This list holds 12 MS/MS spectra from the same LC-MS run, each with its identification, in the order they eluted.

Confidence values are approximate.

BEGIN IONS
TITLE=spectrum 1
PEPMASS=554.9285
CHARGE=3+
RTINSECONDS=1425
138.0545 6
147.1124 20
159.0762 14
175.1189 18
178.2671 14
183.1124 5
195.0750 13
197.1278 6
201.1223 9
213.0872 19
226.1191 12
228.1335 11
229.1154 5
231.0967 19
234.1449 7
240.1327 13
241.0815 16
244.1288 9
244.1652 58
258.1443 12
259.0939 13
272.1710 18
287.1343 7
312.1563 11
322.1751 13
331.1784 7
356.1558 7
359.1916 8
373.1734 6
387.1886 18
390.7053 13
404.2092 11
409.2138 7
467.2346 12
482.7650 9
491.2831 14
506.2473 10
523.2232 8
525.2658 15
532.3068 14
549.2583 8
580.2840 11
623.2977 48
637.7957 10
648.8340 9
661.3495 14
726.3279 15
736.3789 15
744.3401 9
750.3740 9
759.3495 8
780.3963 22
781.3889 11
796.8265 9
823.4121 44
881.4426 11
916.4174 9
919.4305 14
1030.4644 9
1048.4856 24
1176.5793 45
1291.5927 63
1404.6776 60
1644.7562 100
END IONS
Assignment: EELDKEEEEKQEK
Est. probability: 0.99
Bonds covered: 9 of 12
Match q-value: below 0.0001
Annotated peaks:
y1+	147.1124
y3+	404.2092
y4+	532.3068
y5+	661.3495
y5++	331.1784
y7+	919.4305
y8+	1048.4856
y9+	1176.5793
y10+	1291.5927
y11+	1404.6776
b2+	259.0939
b6+	744.3401
y2-H2O+	258.1443
y3-NH3+	387.1886
y5-H2O++	322.1751
y8-H2O+	1030.4644
y9-NH3++	580.2840
y10-NH3++	637.7957
b2-H2O+	241.0815
b6-H2O+	726.3279
a2+	231.0967
precursor-NH3+++	549.2583
DKE internal	373.1734

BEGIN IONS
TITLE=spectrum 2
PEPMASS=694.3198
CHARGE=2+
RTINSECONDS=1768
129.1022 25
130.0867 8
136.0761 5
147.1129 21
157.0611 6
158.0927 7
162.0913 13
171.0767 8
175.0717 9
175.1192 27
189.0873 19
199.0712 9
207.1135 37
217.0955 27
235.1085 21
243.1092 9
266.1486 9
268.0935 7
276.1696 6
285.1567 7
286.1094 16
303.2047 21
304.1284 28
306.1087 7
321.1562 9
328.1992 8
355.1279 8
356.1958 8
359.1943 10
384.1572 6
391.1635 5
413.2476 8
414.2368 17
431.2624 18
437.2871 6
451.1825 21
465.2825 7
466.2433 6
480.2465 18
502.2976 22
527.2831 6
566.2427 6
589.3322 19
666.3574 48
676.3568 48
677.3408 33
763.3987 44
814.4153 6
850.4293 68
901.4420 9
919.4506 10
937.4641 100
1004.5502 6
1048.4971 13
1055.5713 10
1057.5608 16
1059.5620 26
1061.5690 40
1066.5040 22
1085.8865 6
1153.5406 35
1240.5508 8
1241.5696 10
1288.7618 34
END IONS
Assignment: FSSESSSSSAQGVK
Est. probability: 0.99
Bonds covered: 12 of 13
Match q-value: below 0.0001
Annotated peaks:
y1+	147.1129
y3+	303.2047
y4+	431.2624
y5+	502.2976
y6+	589.3322
y7+	676.3568
y8+	763.3987
y9+	850.4293
y10+	937.4641
y11+	1066.5040
y12+	1153.5406
y13+	1240.5508
b2+	235.1085
b4+	451.1825
y1-H2O+	129.1022
y1-NH3+	130.0867
y4-NH3+	414.2368
y10-H2O+	919.4506
y11-H2O+	1048.4971
b2-H2O+	217.0955
b3-H2O+	304.1284
a2+	207.1135
SS-H2O internal	157.0611
SS internal	175.0717
QGV internal	285.1567
AQGV internal	356.1958

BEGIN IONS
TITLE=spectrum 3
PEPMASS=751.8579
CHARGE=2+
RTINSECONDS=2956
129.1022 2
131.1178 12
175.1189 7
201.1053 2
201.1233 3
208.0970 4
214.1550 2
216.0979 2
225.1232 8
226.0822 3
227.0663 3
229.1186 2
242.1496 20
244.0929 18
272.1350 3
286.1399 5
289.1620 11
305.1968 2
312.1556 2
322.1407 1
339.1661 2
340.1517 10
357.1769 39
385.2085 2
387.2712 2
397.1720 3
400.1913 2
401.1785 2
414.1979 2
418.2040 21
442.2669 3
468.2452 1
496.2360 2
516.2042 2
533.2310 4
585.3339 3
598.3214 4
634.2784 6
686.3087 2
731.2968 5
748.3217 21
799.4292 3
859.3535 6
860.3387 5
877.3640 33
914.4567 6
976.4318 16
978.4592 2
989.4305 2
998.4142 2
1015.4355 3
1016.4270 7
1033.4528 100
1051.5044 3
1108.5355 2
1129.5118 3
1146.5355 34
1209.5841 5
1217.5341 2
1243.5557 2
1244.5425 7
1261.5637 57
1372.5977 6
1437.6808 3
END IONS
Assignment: LQDIGVENTDENR
Est. probability: 0.99
Bonds covered: 11 of 12
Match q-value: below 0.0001
Annotated peaks:
y1+	175.1189
y2+	289.1620
y3+	418.2040
y4+	533.2310
y5+	634.2784
y6+	748.3217
y7+	877.3640
y8+	976.4318
y9+	1033.4528
y10+	1146.5355
y11+	1261.5637
b2+	242.1496
b3+	357.1769
y2-NH3+	272.1350
y3-H2O+	400.1913
y3-NH3+	401.1785
y4-NH3+	516.2042
y6-NH3+	731.2968
y7-H2O+	859.3535
y7-NH3+	860.3387
y9-H2O+	1015.4355
y9-NH3+	1016.4270
y10-NH3+	1129.5118
y11-H2O+	1243.5557
y11-NH3+	1244.5425
y12-NH3+	1372.5977
y12-H2O++	686.3087
b2-NH3+	225.1232
b3-H2O+	339.1661
b3-NH3+	340.1517
a2+	214.1550
DI-CO internal	201.1233
NT internal	216.0979
DI internal	229.1186
QD internal	244.0929
DIG internal	286.1399
DIGV internal	385.2085
QDIG internal	414.1979

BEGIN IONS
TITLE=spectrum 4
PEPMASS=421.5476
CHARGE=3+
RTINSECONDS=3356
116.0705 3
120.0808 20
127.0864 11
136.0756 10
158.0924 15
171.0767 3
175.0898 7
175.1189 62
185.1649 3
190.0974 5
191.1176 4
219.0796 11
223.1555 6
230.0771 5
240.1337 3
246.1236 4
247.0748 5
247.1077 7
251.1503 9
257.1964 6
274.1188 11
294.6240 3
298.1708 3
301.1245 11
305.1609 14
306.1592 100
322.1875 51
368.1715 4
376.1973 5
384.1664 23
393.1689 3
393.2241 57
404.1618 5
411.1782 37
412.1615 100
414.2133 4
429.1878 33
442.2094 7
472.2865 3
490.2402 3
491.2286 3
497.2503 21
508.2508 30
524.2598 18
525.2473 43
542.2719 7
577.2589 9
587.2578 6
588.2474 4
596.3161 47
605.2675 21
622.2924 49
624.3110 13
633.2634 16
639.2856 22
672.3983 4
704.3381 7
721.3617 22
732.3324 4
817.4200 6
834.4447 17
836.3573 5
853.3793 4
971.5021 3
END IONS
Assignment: QYHLVNDAFR
Est. probability: 0.99
Bonds covered: 8 of 9
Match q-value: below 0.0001
Protein match: Tektin (g.24846, A0A1B6GLH9)
Annotated peaks:
y1+	175.1189
y2+	322.1875
y3+	393.2241
y4+	508.2508
y5+	622.2924
y6+	721.3617
y7+	834.4447
y8+	971.5021
b3+	429.1878
b4+	542.2719
y1-NH3+	158.0924
y2-NH3+	305.1609
y3-NH3+	376.1973
y4-H2O+	490.2402
y4-NH3+	491.2286
y5-NH3+	605.2675
y6-NH3+	704.3381
y7-NH3+	817.4200
b2-H2O+	274.1188
b3-H2O+	411.1782
b3-NH3+	412.1615
b4-H2O+	524.2598
b4-NH3+	525.2473
b5-NH3+	624.3110
b7-NH3+	853.3793
HL-CO internal	223.1555
ND internal	230.0771
HL internal	251.1503
YHL internal	414.2133
Imm-F	120.0808
Imm-Y	136.0756

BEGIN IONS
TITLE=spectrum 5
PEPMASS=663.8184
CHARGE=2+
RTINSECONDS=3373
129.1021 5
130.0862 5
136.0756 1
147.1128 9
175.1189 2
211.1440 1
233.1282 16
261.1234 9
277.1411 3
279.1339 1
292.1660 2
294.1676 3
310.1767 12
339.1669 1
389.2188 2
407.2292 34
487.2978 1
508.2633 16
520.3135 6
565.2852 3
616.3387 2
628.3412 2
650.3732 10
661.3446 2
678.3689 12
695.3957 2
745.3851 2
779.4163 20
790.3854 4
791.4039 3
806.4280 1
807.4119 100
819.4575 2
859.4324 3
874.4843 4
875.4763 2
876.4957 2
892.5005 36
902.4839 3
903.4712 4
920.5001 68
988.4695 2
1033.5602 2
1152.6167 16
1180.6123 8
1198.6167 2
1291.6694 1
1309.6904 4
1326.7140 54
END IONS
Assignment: [-17.0265]-QVQENEEQLAR
Est. probability: 0.90
Bonds covered: 6 of 10
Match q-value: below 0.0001
Annotated peaks:
y1+	175.1189
y4+	487.2978
y5+	616.3387
y6+	745.3851
y7+	859.4324
y8+	988.4695
b3+	339.1669

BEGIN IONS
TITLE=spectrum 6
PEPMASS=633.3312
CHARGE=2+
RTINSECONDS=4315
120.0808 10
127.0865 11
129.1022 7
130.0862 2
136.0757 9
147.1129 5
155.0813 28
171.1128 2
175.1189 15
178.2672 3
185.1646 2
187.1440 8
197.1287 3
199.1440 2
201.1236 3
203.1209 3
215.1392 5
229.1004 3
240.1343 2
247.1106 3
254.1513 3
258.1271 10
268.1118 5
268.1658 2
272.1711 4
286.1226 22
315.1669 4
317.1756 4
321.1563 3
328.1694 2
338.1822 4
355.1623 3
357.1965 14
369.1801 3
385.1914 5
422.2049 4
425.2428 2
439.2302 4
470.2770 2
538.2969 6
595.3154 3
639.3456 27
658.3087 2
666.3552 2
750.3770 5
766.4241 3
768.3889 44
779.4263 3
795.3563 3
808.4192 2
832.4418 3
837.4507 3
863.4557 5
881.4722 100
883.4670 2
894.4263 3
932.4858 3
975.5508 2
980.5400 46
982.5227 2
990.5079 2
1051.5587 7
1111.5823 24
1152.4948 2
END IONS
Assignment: GPMVLETVTYR
Est. probability: 0.99
Bonds covered: 9 of 10
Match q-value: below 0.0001
Protein match: Dehydrogenase E1 component domain-containing protein (g.38462, A0A1B6FF53)
Annotated peaks:
y1+	175.1189
y2+	338.1822
y3+	439.2302
y4+	538.2969
y5+	639.3456
y6+	768.3889
y7+	881.4722
y8+	980.5400
y9+	1111.5823
b2+	155.0813
b3+	286.1226
b4+	385.1914
y2-NH3+	321.1563
y3-NH3+	422.2049
y6-H2O+	750.3770
y7-H2O+	863.4557
b3-H2O+	268.1118
a2+	127.0865
a3+	258.1271
a4+	357.1965
TV internal	201.1236
PM internal	229.1004
PMV internal	328.1694
Imm-Y	136.0757

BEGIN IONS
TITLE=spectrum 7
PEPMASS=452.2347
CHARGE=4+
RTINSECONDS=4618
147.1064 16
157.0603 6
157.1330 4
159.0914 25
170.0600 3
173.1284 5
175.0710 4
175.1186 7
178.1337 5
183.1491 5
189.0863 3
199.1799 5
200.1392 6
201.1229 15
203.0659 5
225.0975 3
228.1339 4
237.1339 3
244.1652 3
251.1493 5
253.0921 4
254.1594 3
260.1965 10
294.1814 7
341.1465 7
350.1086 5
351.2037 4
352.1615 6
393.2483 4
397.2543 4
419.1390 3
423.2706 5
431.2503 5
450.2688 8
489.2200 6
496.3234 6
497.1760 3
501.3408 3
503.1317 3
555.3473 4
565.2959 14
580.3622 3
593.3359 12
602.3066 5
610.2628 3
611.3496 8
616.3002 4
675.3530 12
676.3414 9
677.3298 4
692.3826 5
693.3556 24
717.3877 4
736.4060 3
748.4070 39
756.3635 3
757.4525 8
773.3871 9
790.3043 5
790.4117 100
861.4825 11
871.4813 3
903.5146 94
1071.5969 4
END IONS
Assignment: ISDTDWNLIHDVHLK
Est. probability: 0.99
Bonds covered: 7 of 14
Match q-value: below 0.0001
Protein match: Peroxisomal multifunctional enzyme type 2 (g.27753, A0A1B6F4C3)
Annotated peaks:
y2+	260.1965
y3+	397.2543
y4+	496.3234
y5+	611.3496
y6+	748.4070
y7++	431.2503
b2+	201.1229
y5-H2O+	593.3359
y9-NH3+	1071.5969
a2+	173.1284
HDV internal	352.1615
SDTD internal	419.1390
HDVH internal	489.2200
Imm-W	159.0914

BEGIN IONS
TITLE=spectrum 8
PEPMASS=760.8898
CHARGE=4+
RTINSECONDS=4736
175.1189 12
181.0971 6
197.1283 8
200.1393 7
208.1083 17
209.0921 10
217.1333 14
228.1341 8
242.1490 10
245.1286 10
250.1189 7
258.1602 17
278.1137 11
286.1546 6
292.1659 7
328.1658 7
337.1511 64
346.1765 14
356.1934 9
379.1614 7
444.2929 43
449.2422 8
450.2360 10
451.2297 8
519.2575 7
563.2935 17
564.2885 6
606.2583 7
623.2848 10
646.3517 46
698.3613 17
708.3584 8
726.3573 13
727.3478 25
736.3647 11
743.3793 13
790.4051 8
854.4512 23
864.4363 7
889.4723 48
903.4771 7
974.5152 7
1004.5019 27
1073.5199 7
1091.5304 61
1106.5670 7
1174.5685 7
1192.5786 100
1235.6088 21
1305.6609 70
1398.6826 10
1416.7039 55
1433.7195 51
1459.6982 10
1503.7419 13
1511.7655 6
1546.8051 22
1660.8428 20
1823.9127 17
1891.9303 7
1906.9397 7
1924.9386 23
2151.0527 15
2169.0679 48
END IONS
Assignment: QPQLNYKPFTYNIQLTSDKDSDAVVR
Est. probability: 0.99
Bonds covered: 13 of 25
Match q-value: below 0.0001
Protein match: Hemocyanin C-terminal domain-containing protein (g.40487, A0A1B6GPL6)
Annotated peaks:
y1+	175.1189
y4+	444.2929
y6+	646.3517
y8+	889.4723
y9+	1004.5019
y10+	1091.5304
y11+	1192.5786
y12+	1305.6609
y13+	1433.7195
y14+	1546.8051
y15+	1660.8428
y16+	1823.9127
y19+	2169.0679
y10-H2O+	1073.5199
y11-H2O+	1174.5685
y13-NH3+	1416.7039
y13-H2O++	708.3584
y17-H2O+	1906.9397
y19-H2O+	2151.0527
b2-H2O+	208.1083
b2-NH3+	209.0921
b3-NH3+	337.1511
b4-NH3+	450.2360
b5-H2O+	563.2935
b6-H2O+	726.3573
b7-H2O+	854.4512
LN-CO internal	200.1393
PF-CO internal	217.1333
LN internal	228.1341
QL internal	242.1490
PF internal	245.1286
NY-CO internal	250.1189
NY internal	278.1137
YK internal	292.1659
PFT-H2O internal	328.1658
PFT internal	346.1765
QLN internal	356.1934
TYN internal	379.1614
QLNY internal	519.2575
PFTYN internal	623.2848
PFTYNI internal	736.3647

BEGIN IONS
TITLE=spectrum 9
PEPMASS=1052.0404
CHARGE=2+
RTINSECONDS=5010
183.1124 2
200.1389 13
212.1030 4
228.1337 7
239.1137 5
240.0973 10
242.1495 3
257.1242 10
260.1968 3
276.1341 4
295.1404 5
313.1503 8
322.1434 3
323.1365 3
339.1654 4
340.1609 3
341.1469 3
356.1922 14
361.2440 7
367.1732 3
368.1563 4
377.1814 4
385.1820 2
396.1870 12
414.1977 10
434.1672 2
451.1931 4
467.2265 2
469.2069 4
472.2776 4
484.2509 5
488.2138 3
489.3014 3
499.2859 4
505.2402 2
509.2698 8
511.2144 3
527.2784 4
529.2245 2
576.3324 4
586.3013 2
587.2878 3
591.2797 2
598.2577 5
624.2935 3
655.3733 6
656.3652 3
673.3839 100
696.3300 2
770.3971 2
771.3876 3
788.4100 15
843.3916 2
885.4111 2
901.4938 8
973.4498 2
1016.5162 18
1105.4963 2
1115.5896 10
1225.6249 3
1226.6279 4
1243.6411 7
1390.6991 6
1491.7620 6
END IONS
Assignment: NLQQQTFQVDIDPSQTIK
Est. probability: 0.99
Bonds covered: 15 of 17
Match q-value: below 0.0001
Protein match: Ubiquitin-like domain-containing protein (g.10867, A0A1B6EWD3)
Annotated peaks:
y2+	260.1968
y3+	361.2440
y4+	489.3014
y5+	576.3324
y6+	673.3839
y7+	788.4100
y8+	901.4938
y9+	1016.5162
y10+	1115.5896
y11+	1243.6411
y12+	1390.6991
y13+	1491.7620
b2+	228.1337
b3+	356.1922
b4+	484.2509
y4-NH3+	472.2776
y6-H2O+	655.3733
y6-NH3+	656.3652
y7-H2O+	770.3971
y7-NH3+	771.3876
y11-H2O+	1225.6249
y11-NH3+	1226.6279
b3-NH3+	339.1654
b4-NH3+	467.2265
b6-NH3+	696.3300
b7-NH3+	843.3916
a2+	200.1389
LQ internal	242.1495
QQ internal	257.1242
FQ internal	276.1341
PSQ-H2O internal	295.1404
PSQ internal	313.1503
QTF internal	377.1814
QQQ internal	385.1820
PSQT internal	414.1977
QQTF internal	505.2402
PSQTI internal	527.2784

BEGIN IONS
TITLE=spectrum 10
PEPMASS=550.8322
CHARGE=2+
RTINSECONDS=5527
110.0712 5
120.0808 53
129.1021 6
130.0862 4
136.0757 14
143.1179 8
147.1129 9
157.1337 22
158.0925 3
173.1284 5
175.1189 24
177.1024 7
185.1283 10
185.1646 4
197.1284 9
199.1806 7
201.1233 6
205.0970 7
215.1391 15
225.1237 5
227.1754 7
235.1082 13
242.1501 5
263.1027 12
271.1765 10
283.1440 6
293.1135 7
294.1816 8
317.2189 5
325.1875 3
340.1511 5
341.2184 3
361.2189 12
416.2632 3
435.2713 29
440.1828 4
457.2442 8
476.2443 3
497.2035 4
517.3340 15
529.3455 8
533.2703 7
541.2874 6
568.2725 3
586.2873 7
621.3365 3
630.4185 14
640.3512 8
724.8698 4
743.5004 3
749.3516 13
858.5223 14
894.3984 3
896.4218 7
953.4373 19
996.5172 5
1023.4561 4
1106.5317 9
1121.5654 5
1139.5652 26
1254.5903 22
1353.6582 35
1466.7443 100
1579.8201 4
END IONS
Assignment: EIDLISIGIK
Est. probability: 0.90
Bonds covered: 6 of 9
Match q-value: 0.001
Protein match: IQ motif and ubiquitin-like domain-containing protein (g.25500, A0A1B6H340)
Annotated peaks:
y1+	147.1129
y3+	317.2189
y5+	517.3340
y6+	630.4185
y7+	743.5004
y8+	858.5223
y1-H2O+	129.1021
y1-NH3+	130.0862
b2-H2O+	225.1237
b3-H2O+	340.1511
a2+	215.1391
Likely interfering peptide: FGFYEYFK [z=2] - b2+ 205.0970, y2+ 294.1816, y3+ 457.2442, y4+ 586.2873, y5+ 749.3516, y6+ 896.4218, y7+ 953.4373

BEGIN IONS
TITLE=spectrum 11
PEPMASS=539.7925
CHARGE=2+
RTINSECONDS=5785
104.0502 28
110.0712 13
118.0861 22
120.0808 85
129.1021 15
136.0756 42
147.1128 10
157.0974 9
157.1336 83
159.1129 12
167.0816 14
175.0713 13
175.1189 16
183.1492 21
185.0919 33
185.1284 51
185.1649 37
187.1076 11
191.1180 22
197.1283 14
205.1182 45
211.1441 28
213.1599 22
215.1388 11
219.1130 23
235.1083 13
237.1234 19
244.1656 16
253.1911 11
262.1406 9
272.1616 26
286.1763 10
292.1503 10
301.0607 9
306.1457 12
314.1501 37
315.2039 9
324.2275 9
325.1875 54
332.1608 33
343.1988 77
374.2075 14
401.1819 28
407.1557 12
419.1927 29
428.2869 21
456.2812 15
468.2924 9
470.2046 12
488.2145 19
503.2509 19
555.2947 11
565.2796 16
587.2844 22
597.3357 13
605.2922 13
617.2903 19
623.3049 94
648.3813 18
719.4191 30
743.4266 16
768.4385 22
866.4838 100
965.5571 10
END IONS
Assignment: AITGIPSFSSV
Est. probability: 0.99
Bonds covered: 7 of 10
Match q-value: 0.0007
Protein match: glutaryl-CoA dehydrogenase (ETF) (g.19365, A0A1B6GIH1)
Annotated peaks:
y1+	118.0861
y2+	205.1182
y3+	292.1503
y6+	623.3049
b2+	185.1284
b3+	286.1763
b4+	343.1988
b5+	456.2812
y2-H2O+	187.1076
y6-H2O+	605.2922
b4-H2O+	325.1875
a2+	157.1336
a4+	315.2039
a5+	428.2869
ITG internal	272.1616
PSF-H2O internal	314.1501
PSF internal	332.1608
PSFS internal	419.1927
Imm-F	120.0808

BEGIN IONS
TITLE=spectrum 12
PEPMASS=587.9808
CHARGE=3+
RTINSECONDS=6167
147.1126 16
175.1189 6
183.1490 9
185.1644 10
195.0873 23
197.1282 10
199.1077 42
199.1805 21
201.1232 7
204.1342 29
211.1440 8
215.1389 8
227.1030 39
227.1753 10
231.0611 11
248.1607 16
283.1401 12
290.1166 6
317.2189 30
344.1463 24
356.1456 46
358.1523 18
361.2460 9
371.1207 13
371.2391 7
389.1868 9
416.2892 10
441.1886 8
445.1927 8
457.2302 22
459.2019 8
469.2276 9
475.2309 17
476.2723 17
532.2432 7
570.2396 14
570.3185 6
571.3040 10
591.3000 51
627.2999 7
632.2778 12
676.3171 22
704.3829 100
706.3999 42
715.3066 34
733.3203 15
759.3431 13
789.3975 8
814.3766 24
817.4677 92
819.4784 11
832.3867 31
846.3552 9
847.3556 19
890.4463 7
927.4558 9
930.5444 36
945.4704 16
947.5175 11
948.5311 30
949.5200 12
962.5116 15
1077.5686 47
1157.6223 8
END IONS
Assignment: GPGQYETVLLIDDLTK
Est. probability: 0.99
Bonds covered: 9 of 15
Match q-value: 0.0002
Protein match: Ig-like domain-containing protein (g.11487, A0A1B6GGZ2)
Annotated peaks:
y1+	147.1126
y2+	248.1607
y3+	361.2460
y4+	476.2723
y5+	591.3000
y6+	704.3829
y7+	817.4677
y8+	930.5444
b7+	733.3203
b8+	832.3867
b9+	945.4704
b7-H2O+	715.3066
b8-H2O+	814.3766
b9-H2O+	927.4558
PGQ internal	283.1401
IDD internal	344.1463
DDLT internal	445.1927
LIDD internal	457.2302

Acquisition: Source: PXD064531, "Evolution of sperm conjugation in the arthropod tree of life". Sample details: organism: Cuerna striata; material: spermatostyles (pooled from several males); extract: SDS-PAGE gel slice, in-gel tryptic digest; fraction: gel slice 3. The peptides come from proteins digested with trypsin. The mass spectrometer used for acquisition was Orbitrap Fusion Lumos.